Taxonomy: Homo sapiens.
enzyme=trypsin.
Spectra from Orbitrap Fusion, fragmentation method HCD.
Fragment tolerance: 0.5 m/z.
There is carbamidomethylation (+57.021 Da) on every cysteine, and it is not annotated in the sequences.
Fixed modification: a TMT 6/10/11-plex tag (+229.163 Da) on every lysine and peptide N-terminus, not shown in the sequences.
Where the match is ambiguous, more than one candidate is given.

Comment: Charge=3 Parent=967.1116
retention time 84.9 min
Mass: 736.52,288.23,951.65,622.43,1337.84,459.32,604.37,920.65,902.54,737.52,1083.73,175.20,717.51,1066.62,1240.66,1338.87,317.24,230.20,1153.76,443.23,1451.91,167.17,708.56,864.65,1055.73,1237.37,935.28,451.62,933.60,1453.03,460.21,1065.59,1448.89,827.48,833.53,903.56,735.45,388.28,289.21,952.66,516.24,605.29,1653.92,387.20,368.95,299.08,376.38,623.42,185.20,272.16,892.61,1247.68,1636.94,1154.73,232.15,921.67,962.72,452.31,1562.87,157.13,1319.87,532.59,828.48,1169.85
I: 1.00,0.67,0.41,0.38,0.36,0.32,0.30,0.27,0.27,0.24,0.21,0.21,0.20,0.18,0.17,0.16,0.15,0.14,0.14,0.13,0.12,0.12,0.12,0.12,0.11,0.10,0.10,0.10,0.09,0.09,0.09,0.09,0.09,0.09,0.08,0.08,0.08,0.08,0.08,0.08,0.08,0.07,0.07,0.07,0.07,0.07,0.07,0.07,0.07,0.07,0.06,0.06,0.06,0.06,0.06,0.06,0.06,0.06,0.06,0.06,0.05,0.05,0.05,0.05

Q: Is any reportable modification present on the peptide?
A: Negative.

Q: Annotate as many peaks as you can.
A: 175.20 is y1+ +R, 288.23 is y2+ +L, 604.37 is y6+, 717.51 is y7+ +L, 864.65 is y8+ +F, 951.65 is y9+ +S, 1066.62 is y10+ +D, 1153.76 is y11+ +S, 1240.66 is y12+ +S, 1337.84 is y13+ +P, 1451.91 is y14+ +N, 1653.92 is y16+ +SD, 827.48 is y16++, 317.24 is b1+ +S, 388.28 is b2+ +A, 459.32 is b3+ +A, 622.43 is b4+ +Y, 736.52 is b5+ +N, 368.95 is b5++, 833.53 is b6+ +P, 920.65 is b7+ +S, 1083.73 is b8+ +Y, 1448.89 is b11+ +YSD, 1562.87 is b12+ +N, 157.13 is y1-H2O+, 443.23 is y4-NH3+, 933.60 is y9-H2O+, 1319.87 is y13-H2O+, 1247.68 is y23-H2O++, 902.54 is b7-H2O+, 1065.59 is b8-H2O+, 708.56 is a5+, 892.61 is a7+, 1055.73 is a8+, 605.29 is y6+ 13C, 623.42 is b4+ 13C, 737.52 is b5+ 13C, 921.67 is b7+ 13C, 952.66 is y9+ 13C, 1154.73 is y11+ 13C, 1338.87 is y13+ 13C, 1453.03 is y14+ 13C

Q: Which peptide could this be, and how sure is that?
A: SAAYNPSYYSDNPSSDSFLGSGDLR 0.99

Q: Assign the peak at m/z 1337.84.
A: The m/z 1337.84 peak is y13+, meaning the last 13 residues (PSSDSFLGSGDLR), charge 1+.

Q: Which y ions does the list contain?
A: y1, y2, y6, y7, y8, y9, y10, y11, y12, y13, y14 and y16.

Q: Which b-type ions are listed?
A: b1, b2, b3, b4, b5, b6, b7, b8, b11 and b12.

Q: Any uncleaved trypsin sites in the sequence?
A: None.